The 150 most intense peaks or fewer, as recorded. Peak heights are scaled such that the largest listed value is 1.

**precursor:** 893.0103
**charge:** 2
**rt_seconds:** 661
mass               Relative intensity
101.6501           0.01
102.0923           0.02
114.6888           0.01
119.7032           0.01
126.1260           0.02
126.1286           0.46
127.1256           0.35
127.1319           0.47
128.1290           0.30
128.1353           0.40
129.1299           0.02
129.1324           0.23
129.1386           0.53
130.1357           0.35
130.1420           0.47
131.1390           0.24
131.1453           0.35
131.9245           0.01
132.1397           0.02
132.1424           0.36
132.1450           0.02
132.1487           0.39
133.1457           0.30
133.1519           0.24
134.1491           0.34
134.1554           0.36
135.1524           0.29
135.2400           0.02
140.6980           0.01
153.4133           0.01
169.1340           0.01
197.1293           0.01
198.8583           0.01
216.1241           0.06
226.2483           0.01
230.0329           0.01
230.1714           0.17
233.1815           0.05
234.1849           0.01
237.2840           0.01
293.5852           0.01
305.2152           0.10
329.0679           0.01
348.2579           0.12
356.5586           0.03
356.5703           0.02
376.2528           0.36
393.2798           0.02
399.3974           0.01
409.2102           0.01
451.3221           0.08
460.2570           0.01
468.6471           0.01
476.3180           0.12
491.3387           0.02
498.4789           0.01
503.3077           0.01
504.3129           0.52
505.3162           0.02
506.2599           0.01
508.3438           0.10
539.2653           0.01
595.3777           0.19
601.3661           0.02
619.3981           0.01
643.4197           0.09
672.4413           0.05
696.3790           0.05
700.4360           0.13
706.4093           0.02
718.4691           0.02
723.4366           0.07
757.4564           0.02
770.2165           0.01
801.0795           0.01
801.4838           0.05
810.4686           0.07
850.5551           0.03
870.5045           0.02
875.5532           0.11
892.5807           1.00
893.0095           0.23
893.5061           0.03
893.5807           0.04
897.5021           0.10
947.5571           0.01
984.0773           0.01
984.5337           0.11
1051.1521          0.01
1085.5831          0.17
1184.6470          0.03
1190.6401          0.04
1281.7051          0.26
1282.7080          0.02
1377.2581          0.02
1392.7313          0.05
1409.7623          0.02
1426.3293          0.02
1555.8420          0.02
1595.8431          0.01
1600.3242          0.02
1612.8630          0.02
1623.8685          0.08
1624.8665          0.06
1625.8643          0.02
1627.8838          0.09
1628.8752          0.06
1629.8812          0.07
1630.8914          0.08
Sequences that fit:
- [+304.2071]-AQPVTSSSQSGK[+304.2071] 99%
Formula: C63[13C]14H131N17[15N]4O26; Calculated monoisotopic mass: 1783.9925 Da; Share of listed intensity explained: 79%; Bond coverage: 11 of 11; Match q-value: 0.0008; Source protein: GTPase IMAP family member 8 (Gimap8, Q75N62); Neutral mass: 1784.006 Da; Order not shown by the fragments: none
What each peak is:
  126.1260 reporter ion
  126.1286 reporter ion
  127.1256 reporter ion
  127.1319 reporter ion
  128.1290 reporter ion
  128.1353 reporter ion
  129.1299 reporter ion
  129.1324 reporter ion
  129.1386 reporter ion
  130.1357 reporter ion
  130.1420 reporter ion
  131.1390 reporter ion
  131.1453 reporter ion
  132.1397 reporter ion
  132.1424 reporter ion
  132.1450 reporter ion
  132.1487 reporter ion
  133.1457 reporter ion
  133.1519 reporter ion
  134.1491 reporter ion
  134.1554 reporter ion
  135.1524 reporter ion
  169.1340 internal-PV-CO
  197.1293 internal-PV
  305.2152 intact tag
  348.2579 a1
  376.2528 b1
  451.3221 y1
  476.3180 a2
  504.3129 b2
  505.3162 b2 M+1
  508.3438 y2
  595.3777 y3
  601.3661 b3
  672.4413 a4
  696.3790 y11-H2O++
  700.4360 b4
  706.4093 y4-NH3
  723.4366 y4
  801.4838 b5
  810.4686 y5
  870.5045 b6-H2O
  893.0095 parent++
  893.5061 parent++ M+1
  897.5021 y6
  984.5337 y7
  1085.5831 y8
  1184.6470 y9
  1190.6401 b9
  1281.7051 y10
  1282.7080 y10 M+1
  1392.7313 y11-NH3
  1409.7623 y11

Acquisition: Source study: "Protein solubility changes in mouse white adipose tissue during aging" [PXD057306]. Taxonomy: Mus musculus. Conditions of this sample: run type: fraction series; material: white adipose tissue; fraction: basic pH reverse phase fraction 26. The protease here was trypsin. Instrument = Q Exactive HF; fragmentation = HCD.